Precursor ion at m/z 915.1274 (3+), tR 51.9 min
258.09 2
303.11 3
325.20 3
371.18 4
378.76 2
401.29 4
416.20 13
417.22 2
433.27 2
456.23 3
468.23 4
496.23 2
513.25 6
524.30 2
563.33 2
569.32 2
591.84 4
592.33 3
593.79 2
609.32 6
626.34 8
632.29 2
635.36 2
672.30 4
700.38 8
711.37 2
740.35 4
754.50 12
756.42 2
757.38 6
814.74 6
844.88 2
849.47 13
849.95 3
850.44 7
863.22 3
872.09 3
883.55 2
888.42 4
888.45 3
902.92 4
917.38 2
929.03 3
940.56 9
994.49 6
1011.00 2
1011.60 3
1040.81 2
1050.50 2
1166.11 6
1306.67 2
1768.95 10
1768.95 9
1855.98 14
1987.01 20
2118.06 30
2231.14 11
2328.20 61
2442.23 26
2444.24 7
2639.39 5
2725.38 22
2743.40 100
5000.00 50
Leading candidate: MGINPIMMSAGELESGNAGEPAK[+57.0215]LIR
Est. probability: 70%
Precursor neutral mass: 2742.360 Da
Identified fragments: prec (2743.40), y22 (2328.20), y20 (2118.06), y23 (2442.23), y19 (1987.01), y18 (1855.98), b4 (416.20), y16^2 (849.47), y6 (754.50), y21 (2231.14), y17 (1768.95), y8 (940.56), b6 (626.34), b6-NH3 (609.32), b7 (757.38), b5 (513.25), y3 (401.29), y11^2 (591.84), b8 (888.42), b7-NH3 (740.35), internal NPIM (456.23), y9 (1011.60), y7-H2O^2 (433.27), y10^2 (563.33), y12^2 (635.36), b5-NH3 (496.23), y14^2 (756.42), y25^2 (1306.67), y7 (883.55)

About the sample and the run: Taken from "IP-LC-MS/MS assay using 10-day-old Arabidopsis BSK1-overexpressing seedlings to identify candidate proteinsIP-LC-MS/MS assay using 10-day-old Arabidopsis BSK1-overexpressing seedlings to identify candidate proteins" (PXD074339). Organism(s): Arabidopsis thaliana. Recorded for this sample: material: seedlings; time: 10 days; extract: anti-GFP immunoprecipitation. The protein sample was treated with trypsin for digestion. Fragment spectra were generated by CID and measured on timsTOF Pro.